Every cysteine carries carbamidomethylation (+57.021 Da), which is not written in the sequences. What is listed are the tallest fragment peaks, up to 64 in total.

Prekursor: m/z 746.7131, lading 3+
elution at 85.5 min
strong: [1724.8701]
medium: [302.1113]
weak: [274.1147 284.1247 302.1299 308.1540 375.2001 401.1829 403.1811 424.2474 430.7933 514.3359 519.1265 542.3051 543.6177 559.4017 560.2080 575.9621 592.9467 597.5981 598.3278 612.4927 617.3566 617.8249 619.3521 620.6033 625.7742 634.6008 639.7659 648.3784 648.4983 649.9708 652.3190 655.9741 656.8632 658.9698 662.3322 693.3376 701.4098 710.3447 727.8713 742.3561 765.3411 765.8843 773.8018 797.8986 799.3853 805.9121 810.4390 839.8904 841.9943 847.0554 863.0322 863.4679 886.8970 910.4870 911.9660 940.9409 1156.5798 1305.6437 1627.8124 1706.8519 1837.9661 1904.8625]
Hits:
1. DWVIPPINFPENDRGPFPK [strong]
PTMs: none | Molecular formula: C106H152N26O28 | Calculated mass: 2237.1269 Da
Labelled peaks: 274.1147 -> a2; 302.1113 -> b2; 375.2001 -> int INF; 401.1829 -> b3; 652.3190 -> y11^2; 701.4098 -> y6; 765.8843 -> y13^2; 805.9121 -> y14-17^2; 910.4870 -> y16-18^2; 1156.5798 -> y10; 1627.8124 -> y14; 1706.8519 -> y15-18; 1724.8701 -> y15; 1837.9661 -> y16

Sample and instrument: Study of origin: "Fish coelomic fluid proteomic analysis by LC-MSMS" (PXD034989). enzyme=trypsin. What were the spectra measured on? timsTOF Pro.